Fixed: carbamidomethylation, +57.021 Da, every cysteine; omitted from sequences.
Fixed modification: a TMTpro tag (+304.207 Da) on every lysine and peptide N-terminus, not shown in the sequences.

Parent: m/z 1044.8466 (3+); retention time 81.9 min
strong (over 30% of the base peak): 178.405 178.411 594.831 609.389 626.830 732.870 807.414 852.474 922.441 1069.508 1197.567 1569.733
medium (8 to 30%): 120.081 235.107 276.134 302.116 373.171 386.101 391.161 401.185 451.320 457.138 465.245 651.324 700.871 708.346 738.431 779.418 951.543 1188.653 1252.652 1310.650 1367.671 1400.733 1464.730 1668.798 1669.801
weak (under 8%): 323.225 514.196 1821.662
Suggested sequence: CWGVDFQLGSDVPDPGM[+15.9949]VNEGTK 0.99
Modifications: oxidation on M17 | Calculated mass: 3131.5189 Da | Error: -0.3 ppm | Explained intensity: 78% | Bond coverage: 17 of 22 | Source protein: Disintegrin and metalloproteinase domain-containing protein 9 (ADAM9, Q13443) | Position in protein: 600-622 | Neutral mass: 3131.518 Da
Peak annotations: y(1) at 451.320 | y(3) at 609.389 | y(4) at 738.431 | y(5) at 852.474 | y(6) at 951.543 | y(9) at 1252.652 | y(9)^2 at 626.830 | y(11) at 1464.730 | y(11)^2 at 732.870 | b(1) at 465.245 | b(2) at 651.324 | b(3) at 708.346 | b(4) at 807.414 | b(5) at 922.441 | b(6) at 1069.508 | b(7) at 1197.567 | b(8) at 1310.650 | b(9) at 1367.671 | b(11) at 1569.733 | b(12) at 1668.798 | y(9)-64 at 1188.653 | y(9)-64^2 at 594.831 | y(11)-64 at 1400.733 | y(11)-64^2 at 700.871 | a(4) at 779.418 | internal FQ at 276.134 | internal PGM[+15.9949] at 302.116 | internal LGSD at 373.171 | internal DFQ at 391.161 | internal PGM[+15.9949]V at 401.185 | internal PDPGM[+15.9949] at 514.196 | imm(F) at 120.081 | b(12) 13C at 1669.801

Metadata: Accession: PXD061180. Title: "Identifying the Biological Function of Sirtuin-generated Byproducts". The specimen is from Homo sapiens. Sample details: strain: HCT116; material: cell lysate; extract: soluble fraction after 48-58 °C heat gradient; multiplexed treatments: water control, O-acetyl-ADP-ribose, ADP-ribose, nicotinamide, NAD, AMP (1 mM each). The proteins had been digested by trypsin. Spectra from Orbitrap Fusion Lumos, fragmentation method HCD.